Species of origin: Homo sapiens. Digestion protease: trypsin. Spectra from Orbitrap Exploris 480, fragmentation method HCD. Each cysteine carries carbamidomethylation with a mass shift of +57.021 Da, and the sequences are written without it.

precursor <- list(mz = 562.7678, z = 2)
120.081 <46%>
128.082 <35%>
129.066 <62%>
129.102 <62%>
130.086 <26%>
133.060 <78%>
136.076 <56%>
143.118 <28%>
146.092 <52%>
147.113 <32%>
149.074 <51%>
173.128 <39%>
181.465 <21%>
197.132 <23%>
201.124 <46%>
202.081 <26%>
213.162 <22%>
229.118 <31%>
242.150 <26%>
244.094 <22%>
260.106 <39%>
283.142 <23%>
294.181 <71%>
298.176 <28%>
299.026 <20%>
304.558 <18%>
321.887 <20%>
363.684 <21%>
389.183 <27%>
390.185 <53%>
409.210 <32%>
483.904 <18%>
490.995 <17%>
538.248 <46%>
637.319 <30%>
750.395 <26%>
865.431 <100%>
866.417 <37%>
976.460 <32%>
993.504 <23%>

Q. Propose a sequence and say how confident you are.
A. MQDLVEDFK
Estimated probability: 99%

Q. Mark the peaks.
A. 865.431 is y7 | 294.181 is y2 | 129.102 is y1-H2O | 120.081 is imm(F) | 538.248 is y4 | 260.106 is b2 | 147.113 is y1 | 976.460 is y8-NH3 | 409.210 is y3 | 637.319 is y5 | 130.086 is y1-NH3 | 750.395 is y6 | 993.504 is y8